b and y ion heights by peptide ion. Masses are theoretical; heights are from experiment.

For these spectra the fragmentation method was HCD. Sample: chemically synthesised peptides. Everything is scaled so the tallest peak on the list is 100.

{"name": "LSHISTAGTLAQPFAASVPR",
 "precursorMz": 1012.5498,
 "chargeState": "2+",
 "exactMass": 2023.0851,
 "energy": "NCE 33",
 "mz_values": [175.1190, 272.1717, 338.1823, 451.2664, 458.2722, 529.3093, 538.2984, 600.3464, 639.3461, 710.3832, 747.4148, 767.4046, 844.4676, 868.4523, 912.4918, 972.5261, 981.5364, 1043.5632, 1052.5735, 1156.6473, 1180.6321, 1257.6949, 1314.7164, 1385.7535, 1486.8013, 1573.8333, 1686.9174],
 "intensity_values": [6.66, 15.75, 100.00, 22.55, 5.67, 8.49, 12.12, 6.11, 3.42, 5.16, 4.18, 4.79, 44.63, 4.81, 7.06, 18.02, 4.94, 30.44, 6.51, 17.53, 8.47, 13.81, 50.39, 36.77, 28.05, 96.58, 25.61],
 "label": ["y1", "y2", "b3", "b4", "y4", "y5", "b5", "y6", "b6", "b7", "y7", "b8", "y8", "b9", "y18++", "y9", "b10", "y10", "b11", "y11", "b12", "y12", "y13", "y14", "y15", "y16", "y17"]}

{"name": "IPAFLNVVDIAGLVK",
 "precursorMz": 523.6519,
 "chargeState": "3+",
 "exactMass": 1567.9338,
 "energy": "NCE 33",
 "mz_values": [147.1128, 211.1441, 246.1812, 282.1812, 300.7076, 359.2653, 416.2867, 429.2496, 487.3239, 542.3337, 600.4079, 656.3766, 715.4349, 755.4450, 814.5033, 913.5717, 969.5404],
 "intensity_values": [8.75, 3.60, 15.94, 4.72, 1.03, 4.15, 21.94, 28.32, 35.25, 12.70, 22.91, 64.45, 100.00, 38.23, 25.17, 2.40, 11.02],
 "label": ["y1", "b2", "y2", "b3", "y6++", "y3", "y4", "b4", "y5", "b5", "y6", "b6", "y7", "b7", "y8", "y9", "b9"]}

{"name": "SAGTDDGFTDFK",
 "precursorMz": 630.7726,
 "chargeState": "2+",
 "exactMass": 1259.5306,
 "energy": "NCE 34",
 "mz_values": [147.1128, 159.0764, 216.0979, 294.1812, 409.2082, 510.2558, 657.3243, 714.3457, 829.3727, 944.3996, 1045.4473, 1102.4688],
 "intensity_values": [39.45, 100.00, 33.13, 93.55, 25.95, 46.44, 13.23, 65.33, 49.24, 72.02, 20.59, 75.88],
 "label": ["y1", "b2", "b3", "y2", "y3", "y4", "y5", "y6", "y7", "y8", "y9", "y10"]}

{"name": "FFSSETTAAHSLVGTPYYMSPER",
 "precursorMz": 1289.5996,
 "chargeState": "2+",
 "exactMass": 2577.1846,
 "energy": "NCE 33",
 "mz_values": [175.1190, 401.2143, 782.3502, 1042.4662, 1200.5354, 1202.5437, 1299.6038, 1412.6879, 1499.7198],
 "intensity_values": [45.63, 54.05, 44.73, 100.00, 98.14, 65.92, 50.34, 80.86, 70.70],
 "label": ["y1", "y3", "y6", "y8", "y10", "b22++", "y11", "y12", "y13"]}